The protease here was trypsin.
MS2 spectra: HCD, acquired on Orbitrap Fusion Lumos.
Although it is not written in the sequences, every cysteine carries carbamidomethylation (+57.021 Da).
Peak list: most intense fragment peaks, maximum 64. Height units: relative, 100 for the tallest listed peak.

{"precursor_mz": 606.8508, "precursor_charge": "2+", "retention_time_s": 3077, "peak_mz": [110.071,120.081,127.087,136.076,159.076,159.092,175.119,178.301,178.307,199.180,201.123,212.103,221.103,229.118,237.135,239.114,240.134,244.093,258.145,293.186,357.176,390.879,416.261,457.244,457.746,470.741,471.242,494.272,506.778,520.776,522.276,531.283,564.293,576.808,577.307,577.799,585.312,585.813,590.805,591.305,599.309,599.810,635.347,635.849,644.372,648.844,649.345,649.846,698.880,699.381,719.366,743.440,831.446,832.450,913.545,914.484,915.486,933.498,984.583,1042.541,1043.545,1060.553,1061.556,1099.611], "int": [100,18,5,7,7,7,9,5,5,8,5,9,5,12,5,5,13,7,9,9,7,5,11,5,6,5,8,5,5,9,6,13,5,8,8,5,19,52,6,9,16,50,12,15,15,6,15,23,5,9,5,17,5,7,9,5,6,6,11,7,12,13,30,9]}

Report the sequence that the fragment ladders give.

The precursor ion (m/z 606.8508, charge 2+) has a neutral mass of 1211.687 Da.

Series: y; read from: C-terminus; start: water plus a proton (19.018):
y1 175.119: +156.101 = R
y3 416.261: +241.142 = a mass that would fit L/I + Q
y4 531.283: +115.022 = D
y5 644.372: +113.089 = L/I
y6 743.440: +99.068 = V
y8 913.545: +170.105 = a mass that would fit A + V, or G + L/I
y9 984.583: +71.038 = A
y10 1099.611: +115.028 = D
Remainder from the last y ion to MH+: 113.08 = L/I

For the b series, read from the N-terminus and start from a proton (1.007):
b2 229.118: +228.111 = a mass that would fit D + L/I, or E + V, or M + P
b(n) 357.176: +128.058 = a mass that would fit Q, or A + G

The complement of y 913.545 lies 57.02 from b 357.176: G
The complement of y 743.440 lies 113.09 from b 357.176: L/I

These singly charged ions give only part of the sequence: LDAGLVLD(241.142 Da)R. Each L may be isoleucine.

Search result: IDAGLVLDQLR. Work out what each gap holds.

Gap 241.142 -> QL (241.143)
The peptide's calculated mass is 1211.687 Da.

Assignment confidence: very high, 99%
Peak assignments:
y1: 175.119
a2: 201.123
b2: 229.118
b4: 357.176
y3: 416.261
y4: 531.283
y5: 644.372
y6: 743.440
y8: 913.545
y9: 984.583
y10: 1099.611